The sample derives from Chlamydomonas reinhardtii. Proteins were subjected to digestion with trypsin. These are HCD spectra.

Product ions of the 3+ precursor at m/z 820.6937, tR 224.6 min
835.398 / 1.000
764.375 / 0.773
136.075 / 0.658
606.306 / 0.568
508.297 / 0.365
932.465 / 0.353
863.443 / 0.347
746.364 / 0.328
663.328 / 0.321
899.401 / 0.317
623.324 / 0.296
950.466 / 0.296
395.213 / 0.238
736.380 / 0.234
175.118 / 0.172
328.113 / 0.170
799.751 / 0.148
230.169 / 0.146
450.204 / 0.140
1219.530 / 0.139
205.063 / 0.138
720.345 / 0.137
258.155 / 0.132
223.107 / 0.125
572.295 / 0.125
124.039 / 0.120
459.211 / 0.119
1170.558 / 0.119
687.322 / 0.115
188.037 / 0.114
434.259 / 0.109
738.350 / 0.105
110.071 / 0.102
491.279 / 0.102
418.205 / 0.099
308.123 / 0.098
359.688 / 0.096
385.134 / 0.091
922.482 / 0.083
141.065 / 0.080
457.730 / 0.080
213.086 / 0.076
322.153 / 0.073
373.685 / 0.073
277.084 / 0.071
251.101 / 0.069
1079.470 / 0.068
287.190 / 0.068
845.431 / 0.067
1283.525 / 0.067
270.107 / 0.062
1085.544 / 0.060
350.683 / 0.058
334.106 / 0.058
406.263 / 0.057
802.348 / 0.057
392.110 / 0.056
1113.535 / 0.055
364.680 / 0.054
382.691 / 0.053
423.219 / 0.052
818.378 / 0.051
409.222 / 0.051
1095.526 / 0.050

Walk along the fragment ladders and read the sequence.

The precursor's neutral mass is 2459.059 Da, given m/z 820.6937 and charge 3+.

y ions: C-terminus first, starting mass water plus a proton (19.018):
y1 175.118: +156.100 = R
y2 322.153: +147.035 = M(+15.99)
y3 459.211: +137.058 = H
y4 572.295: +113.084 = L/I
y5 687.322: +115.027 = D
y6 802.348: +115.026 = D
y7 899.401: +97.053 = P
Final y -> MH+: 1560.67 = an unresolved gap

Start at 1.007 (a proton) and follow the b series from the N-terminus:
b1 287.190: +286.183 = G with the terminal +229.16
b2 434.259: +147.069 = F
b3 491.279: +57.020 = G
b4 606.306: +115.027 = D
b5 663.328: +57.022 = G
b6 764.375: +101.047 = T
b7 863.443: +99.068 = V
b8 950.466: +87.023 = S
b9 1113.535: +163.069 = Y
b10 1170.558: +57.023 = G

b 1170.558 plus y 899.401 differs from the neutral mass plus two protons by 391.11 = an unresolved gap

Together the steps give (+229.16)-GFGDGTVSYG[gap 391.11]PDDLHM(+15.99)R, with each open stretch written as its mass. Each L may be isoleucine.

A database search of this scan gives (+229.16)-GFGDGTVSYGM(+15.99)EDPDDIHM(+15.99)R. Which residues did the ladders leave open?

- M(+15.99)ED: calculated 391.105, observed 391.11
Calculated mass 2459.057 Da; observed 2459.059 Da.

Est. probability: 99%
Matched peaks: 175.118: y1, 322.153: y2, 459.211: y3, 572.295: y4, 687.322: y5, 802.348: y6, 899.401: y7, 450.204: y7(2+), 287.190: b1, 434.259: b2, 491.279: b3, 606.306: b4, 663.328: b5, 764.375: b6, 863.443: b7, 950.466: b8, 1113.535: b9, 1170.558: b10, 258.155: y2-CH4SO, 395.213: y3-CH4SO, 508.297: y4-CH4SO, 623.324: y5-CH4SO, 738.350: y6-CH4SO, 835.398: y7-CH4SO, 418.205: y7-CH4SO(2+), 1079.470: y9-CH4SO, 1283.525: y11-CH4SO, 746.364: b6-H2O, 845.431: b7-H2O, 932.465: b8-H2O, 1095.526: b9-H2O, 406.263: a2, 736.380: a6, 922.482: a8, 1085.544: a9, 205.063: int. GM(+15.99), 213.086: int. DP, 223.107: int. SY-CO, 251.101: int. SY, 277.084: int. M(+15.99)E, 308.123: int. SYG, 328.113: int. DPD, 334.106: int. GM(+15.99)E, 392.110: int. M(+15.99)ED, 110.071: imm(H), 136.075: imm(Y), 230.169: cleaved tag